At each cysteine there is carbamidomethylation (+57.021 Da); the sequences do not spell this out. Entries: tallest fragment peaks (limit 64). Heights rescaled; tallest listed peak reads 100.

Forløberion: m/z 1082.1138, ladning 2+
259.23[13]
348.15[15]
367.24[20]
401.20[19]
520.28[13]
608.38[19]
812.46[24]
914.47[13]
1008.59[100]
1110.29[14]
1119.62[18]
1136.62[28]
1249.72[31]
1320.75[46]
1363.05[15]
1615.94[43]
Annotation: 812.46 = y8 | 1008.59 = y10 +PV | 1136.62 = y11 +Q | 1249.72 = y12 +L | 1320.75 = y13 +A | 1615.94 = y16 +PVV | 401.20 = b4 | 1119.62 = y11-17 | 348.15 = int AEF | 608.38 = int PVVALQ
Proposed peptide: TVAEFPVVALQPVPEAGLLGR
Confidence in the match: strong
Calculated mass: 2162.2099 Da
Mass error: +1.4 ppm
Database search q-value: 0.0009
Order not shown by the fragments: T1-E4, P6-V8, P12-V13, P14-R21

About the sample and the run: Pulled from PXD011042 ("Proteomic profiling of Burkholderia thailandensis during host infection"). Species listed for the study: Homo sapiens and Burkholderia thailandensis. The study applies BONCAT labelling (azidonorleucine incorporated through an engineered methionyl-tRNA synthetase, then biotin click chemistry and streptavidin enrichment) to Burkholderia thailandensis. It profiles the bacterial proteome during infection of A549 human lung epithelial cells and compares it with bacterial monoculture in LB. Input lysates and enriched eluates were analysed, with three biological replicates per condition for the quantitative comparison. Conditions of this sample: extract: total lysate (input); fraction: gel band 9. Digest: trypsin. Measurements were performed with Q Exactive as the instrument.